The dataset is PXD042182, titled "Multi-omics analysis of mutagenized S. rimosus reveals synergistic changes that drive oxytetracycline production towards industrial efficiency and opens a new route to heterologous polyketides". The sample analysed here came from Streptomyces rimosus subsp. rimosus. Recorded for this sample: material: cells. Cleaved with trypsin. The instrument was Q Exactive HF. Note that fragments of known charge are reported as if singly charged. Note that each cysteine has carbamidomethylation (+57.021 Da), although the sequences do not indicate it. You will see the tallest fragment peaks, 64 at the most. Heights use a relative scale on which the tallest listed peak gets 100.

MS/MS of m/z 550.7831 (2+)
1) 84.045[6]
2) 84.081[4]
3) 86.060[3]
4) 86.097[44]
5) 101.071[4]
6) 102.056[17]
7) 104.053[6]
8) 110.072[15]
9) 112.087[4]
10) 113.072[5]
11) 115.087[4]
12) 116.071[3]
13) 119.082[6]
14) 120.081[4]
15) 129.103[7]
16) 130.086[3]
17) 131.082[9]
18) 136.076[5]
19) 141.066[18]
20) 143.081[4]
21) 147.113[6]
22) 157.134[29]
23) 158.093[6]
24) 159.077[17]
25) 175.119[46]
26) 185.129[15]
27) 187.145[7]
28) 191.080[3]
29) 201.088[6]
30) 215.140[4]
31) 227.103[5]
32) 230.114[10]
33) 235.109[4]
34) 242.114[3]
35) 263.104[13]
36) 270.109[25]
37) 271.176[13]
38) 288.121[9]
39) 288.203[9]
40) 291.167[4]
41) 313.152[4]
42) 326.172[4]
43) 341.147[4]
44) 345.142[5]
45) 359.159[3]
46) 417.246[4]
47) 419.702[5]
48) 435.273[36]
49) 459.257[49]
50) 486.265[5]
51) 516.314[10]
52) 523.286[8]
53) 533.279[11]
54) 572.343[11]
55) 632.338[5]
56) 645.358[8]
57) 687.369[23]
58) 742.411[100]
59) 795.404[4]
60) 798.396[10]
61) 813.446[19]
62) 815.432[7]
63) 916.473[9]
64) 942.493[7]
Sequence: GTEAPEVIER - almost certain
Chemical formula: C46H77N13O18; Precursor error: +0.6 ppm; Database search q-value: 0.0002
Peak labels:
1) 84.045[6] "E-H2O immonium"
2) 84.081[4] "n/a"
3) 86.060[3] "n/a"
4) 86.097[44] "L/I immonium"
5) 101.071[4] "n/a"
6) 102.056[17] "E immonium"
7) 104.053[6] "n/a"
8) 110.072[15] "n/a"
9) 112.087[4] "R-NH3 immonium"
10) 113.072[5] "n/a"
11) 115.087[4] "n/a"
12) 116.071[3] "n/a"
13) 119.082[6] "n/a"
14) 120.081[4] "n/a"
15) 129.103[7] "n/a"
16) 130.086[3] "n/a"
17) 131.082[9] "a2"
18) 136.076[5] "n/a"
19) 141.066[18] "b2-H2O"
20) 143.081[4] "n/a"
21) 147.113[6] "n/a"
22) 157.134[29] "n/a"
23) 158.093[6] "y1-NH3"
24) 159.077[17] "b2"
25) 175.119[46] "y1"
26) 185.129[15] "n/a"
27) 187.145[7] "n/a"
28) 191.080[3] "n/a"
29) 201.088[6] "int EA"
30) 215.140[4] "n/a"
31) 227.103[5] "int PE"
32) 230.114[10] "n/a"
33) 235.109[4] "n/a"
34) 242.114[3] "n/a"
35) 263.104[13] "n/a"
36) 270.109[25] "b3-H2O"
37) 271.176[13] "n/a"
38) 288.121[9] "b3"
39) 288.203[9] "n/a"
40) 291.167[4] "n/a"
41) 313.152[4] "n/a"
42) 326.172[4] "int PEV"
43) 341.147[4] "b4-H2O"
44) 345.142[5] "n/a"
45) 359.159[3] "b4"
46) 417.246[4] "y3"
47) 419.702[5] "n/a"
48) 435.273[36] "n/a"
49) 459.257[49] "n/a"
50) 486.265[5] "n/a"
51) 516.314[10] "y4"
52) 523.286[8] "n/a"
53) 533.279[11] "n/a"
54) 572.343[11] "n/a"
55) 632.338[5] "n/a"
56) 645.358[8] "y5"
57) 687.369[23] "n/a"
58) 742.411[100] "y6"
59) 795.404[4] "n/a"
60) 798.396[10] "n/a"
61) 813.446[19] "y7"
62) 815.432[7] "n/a"
63) 916.473[9] "n/a"
64) 942.493[7] "y8"